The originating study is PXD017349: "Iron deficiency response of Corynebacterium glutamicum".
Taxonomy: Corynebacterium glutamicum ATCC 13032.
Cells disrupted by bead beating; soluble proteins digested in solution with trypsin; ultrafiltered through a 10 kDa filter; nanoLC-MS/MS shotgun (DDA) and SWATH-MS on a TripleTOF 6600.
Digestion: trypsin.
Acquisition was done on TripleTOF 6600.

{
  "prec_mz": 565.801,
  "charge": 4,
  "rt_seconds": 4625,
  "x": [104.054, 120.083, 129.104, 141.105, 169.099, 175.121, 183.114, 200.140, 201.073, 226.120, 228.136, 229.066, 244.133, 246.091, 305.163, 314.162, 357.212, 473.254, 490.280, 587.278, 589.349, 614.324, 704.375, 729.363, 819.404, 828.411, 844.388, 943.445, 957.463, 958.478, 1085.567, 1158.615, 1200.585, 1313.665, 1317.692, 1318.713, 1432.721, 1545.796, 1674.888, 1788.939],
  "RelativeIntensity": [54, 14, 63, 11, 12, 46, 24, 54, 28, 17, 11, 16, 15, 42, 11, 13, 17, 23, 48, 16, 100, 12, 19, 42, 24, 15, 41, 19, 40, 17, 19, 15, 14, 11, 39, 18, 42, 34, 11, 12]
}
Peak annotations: y1 +R = 175.121, y4 +PAF = 490.280, y5 +V = 589.349, y6 +D = 704.375, y7 +D = 819.404, y12 = 1317.692, y13 +D = 1432.721, y14 +I = 1545.796, y16 +DK = 1788.939, b2 +MN = 246.091, b5 +ILD = 587.278, b10 = 1085.567, y2-NH3 = 305.163, y4-NH3 = 473.254, y8-NH3 = 958.478, b2-NH3 = 229.066, int PA = 169.099, int NI-CO = 200.140, int NI = 228.136, int LDK = 357.212, immonium M = 104.054, immonium F = 120.083
Proposed peptides:
  MNILDKIDAASLRDDVPAFR 0.99
Mods: none
Molecular formula: C98H162N28O31S
Share of listed intensity explained: 62%
Bond coverage: 12 of 19
Source protein: Large ribosomal subunit protein bL19 (rplS, Q8NNZ0)
Position in protein: 1-20
Taxon: Corynebacterium glutamicum
Order not fixed by the main ion series: M1-N2, S11-R13, P17-F19